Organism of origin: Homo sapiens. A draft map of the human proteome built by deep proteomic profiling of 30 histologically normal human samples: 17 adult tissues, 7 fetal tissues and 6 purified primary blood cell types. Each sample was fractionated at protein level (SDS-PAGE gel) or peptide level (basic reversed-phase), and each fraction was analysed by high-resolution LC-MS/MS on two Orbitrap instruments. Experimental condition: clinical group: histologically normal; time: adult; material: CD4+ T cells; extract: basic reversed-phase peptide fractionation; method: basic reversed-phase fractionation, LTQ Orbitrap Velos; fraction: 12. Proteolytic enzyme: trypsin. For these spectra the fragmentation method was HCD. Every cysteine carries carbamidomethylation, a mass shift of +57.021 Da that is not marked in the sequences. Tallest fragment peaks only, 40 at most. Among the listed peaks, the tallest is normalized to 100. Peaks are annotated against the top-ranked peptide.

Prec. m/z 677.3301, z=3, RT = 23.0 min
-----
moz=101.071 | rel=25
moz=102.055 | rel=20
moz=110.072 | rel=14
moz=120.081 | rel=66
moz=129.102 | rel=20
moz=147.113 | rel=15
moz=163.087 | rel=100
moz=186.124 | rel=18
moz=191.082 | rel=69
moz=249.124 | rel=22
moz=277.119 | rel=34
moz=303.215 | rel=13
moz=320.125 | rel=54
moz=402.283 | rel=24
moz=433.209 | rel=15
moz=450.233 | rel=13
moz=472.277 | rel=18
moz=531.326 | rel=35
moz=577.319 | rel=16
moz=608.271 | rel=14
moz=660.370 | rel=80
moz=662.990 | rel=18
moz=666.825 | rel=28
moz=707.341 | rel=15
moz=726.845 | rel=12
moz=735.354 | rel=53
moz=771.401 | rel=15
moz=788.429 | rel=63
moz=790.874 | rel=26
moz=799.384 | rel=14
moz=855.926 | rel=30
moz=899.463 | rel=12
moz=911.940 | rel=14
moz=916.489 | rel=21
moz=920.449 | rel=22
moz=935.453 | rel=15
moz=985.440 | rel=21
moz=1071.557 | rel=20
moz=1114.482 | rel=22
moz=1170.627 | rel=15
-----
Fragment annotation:
163.09 → a1
660.37 → y5
191.08 → b1
120.08 → F immonium
788.43 → y6
320.13 → b2
735.35 → y12++
531.33 → y4
855.93 → y14++
666.83 → y11++
790.87 → y13-NH3++
101.07 → Q immonium
402.28 → y3
920.45 → y15++
1114.48 → b9
985.44 → b8
916.49 → y7
102.06 → E immonium
129.10 → y1-H2O
771.40 → y6-NH3
147.11 → y1
433.21 → b3
110.07 → H immonium
799.38 → y13++
911.94 → y15-NH3++
450.23 → y7-NH3++
303.22 → y2
726.85 → y12-NH3++
899.46 → y7-NH3
Peptide call: (+43.01)-FELQHGTEEQQEEVRK
ID confidence: near certain
Close rivals: none close
Modified residues: carbamylation on the N-terminus
Monoisotopic mass: 2028.9501 Da
Intensity explained: 82%
Cleavages seen: 13 of 15
Protein's organism: Homo sapiens